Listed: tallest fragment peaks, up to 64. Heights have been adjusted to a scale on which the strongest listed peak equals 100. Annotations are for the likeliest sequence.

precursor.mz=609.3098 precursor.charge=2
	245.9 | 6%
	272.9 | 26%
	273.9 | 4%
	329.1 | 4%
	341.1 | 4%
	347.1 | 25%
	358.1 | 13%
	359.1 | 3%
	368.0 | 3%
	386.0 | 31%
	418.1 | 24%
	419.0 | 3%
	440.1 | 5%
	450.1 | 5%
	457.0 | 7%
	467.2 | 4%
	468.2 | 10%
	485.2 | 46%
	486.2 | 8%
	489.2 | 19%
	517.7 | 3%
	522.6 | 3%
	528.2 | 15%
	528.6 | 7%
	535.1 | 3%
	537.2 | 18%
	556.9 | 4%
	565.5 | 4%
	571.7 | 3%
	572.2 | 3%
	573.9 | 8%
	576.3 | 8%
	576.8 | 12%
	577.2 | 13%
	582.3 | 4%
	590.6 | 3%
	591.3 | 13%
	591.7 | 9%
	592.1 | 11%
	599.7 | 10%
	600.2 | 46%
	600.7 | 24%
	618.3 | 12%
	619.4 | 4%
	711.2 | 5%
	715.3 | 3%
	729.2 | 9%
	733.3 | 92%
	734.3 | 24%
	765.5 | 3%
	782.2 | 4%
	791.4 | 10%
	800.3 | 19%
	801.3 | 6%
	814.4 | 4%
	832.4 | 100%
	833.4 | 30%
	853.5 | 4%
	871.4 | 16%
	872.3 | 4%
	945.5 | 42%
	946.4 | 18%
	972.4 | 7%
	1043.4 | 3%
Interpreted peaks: y2 245.9; y3 347.1; y4 418.1; y5 489.2; y6 618.3; y7 733.3; y8 832.4; y9 945.5; y10^2+ 537.2; b3 272.9; b4 386.0; b5 485.2; b7 729.2; b8 800.3; b9 871.4; b10 972.4; b11 1043.4; y3-18 329.1; y7-18 715.3; y8-18 814.4; b4-18 368.0; b5-18 467.2; b5-17 468.2; b6-18 582.3; b7-18 711.2; b8-18 782.2; b9-18 853.5; a4 or y7-18^2+ 358.1; y4 isotope 419.0; b5 isotope 486.2; y6 isotope 619.4; y7 isotope 734.3; b8 isotope 801.3; y8 isotope 833.4; b9 isotope 872.3; y9 isotope 946.4
Top hit: SGQIVDEAATAR, 99%
Calculated monoisotopic mass: 1216.6048 Da | Backbone bonds with an ion: 10 of 11 | Order not fixed by the main ion series: S1-G2

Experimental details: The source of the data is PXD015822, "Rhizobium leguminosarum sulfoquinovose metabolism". The sample was sourced from Rhizobium cf. leguminosarum. Experimental condition: material: whole cell lysate; treatment: sulfoquinovose. The protease used was trypsin. Acquisition: CID on LTQ Orbitrap Elite. Fragment tolerance: 0.5 m/z.